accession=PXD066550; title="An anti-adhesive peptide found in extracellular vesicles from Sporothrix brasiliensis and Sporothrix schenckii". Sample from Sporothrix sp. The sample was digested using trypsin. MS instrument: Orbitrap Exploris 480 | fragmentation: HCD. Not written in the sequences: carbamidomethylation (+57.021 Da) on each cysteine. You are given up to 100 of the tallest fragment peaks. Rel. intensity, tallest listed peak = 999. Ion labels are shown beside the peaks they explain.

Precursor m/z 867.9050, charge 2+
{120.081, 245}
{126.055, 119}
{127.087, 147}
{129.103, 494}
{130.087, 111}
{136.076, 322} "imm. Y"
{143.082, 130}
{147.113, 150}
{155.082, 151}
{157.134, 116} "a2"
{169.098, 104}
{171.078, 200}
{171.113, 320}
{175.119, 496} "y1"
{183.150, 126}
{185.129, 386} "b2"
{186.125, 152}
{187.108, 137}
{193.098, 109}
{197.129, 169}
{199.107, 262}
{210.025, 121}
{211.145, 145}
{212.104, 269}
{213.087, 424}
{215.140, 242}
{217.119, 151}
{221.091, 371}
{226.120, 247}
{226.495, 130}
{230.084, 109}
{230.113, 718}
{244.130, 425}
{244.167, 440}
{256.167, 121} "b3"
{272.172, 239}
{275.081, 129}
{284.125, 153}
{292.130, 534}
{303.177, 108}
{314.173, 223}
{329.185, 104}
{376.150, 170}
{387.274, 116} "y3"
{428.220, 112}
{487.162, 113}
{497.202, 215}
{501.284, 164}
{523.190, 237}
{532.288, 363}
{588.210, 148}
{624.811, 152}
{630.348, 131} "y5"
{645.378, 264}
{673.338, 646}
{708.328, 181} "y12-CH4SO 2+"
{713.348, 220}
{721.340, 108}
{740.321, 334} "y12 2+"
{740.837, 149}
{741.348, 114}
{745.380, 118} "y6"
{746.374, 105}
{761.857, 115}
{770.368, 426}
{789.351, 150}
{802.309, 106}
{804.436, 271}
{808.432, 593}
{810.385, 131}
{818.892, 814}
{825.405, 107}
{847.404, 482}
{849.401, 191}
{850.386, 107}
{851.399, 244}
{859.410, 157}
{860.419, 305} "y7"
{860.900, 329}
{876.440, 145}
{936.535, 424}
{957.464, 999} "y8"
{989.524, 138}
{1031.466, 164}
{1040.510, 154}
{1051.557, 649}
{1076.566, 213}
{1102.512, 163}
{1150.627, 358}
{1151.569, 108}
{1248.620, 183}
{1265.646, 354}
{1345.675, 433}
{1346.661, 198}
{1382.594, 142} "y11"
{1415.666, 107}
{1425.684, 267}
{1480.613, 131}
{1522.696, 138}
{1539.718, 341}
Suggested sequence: IAAPDYM(+15.99)PDDQDVLR
Assignment confidence: 90%
Also possible: n/a
PTMs: oxidation on M7; Molecular formula: C74H115N19O27S; Monoisotopic mass: 1733.7931 Da; Precursor mass error: +1.4 ppm; Intensity explained: 15%; Cleavages seen: 9 of 14; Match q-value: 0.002; Observed mass: 1733.795 Da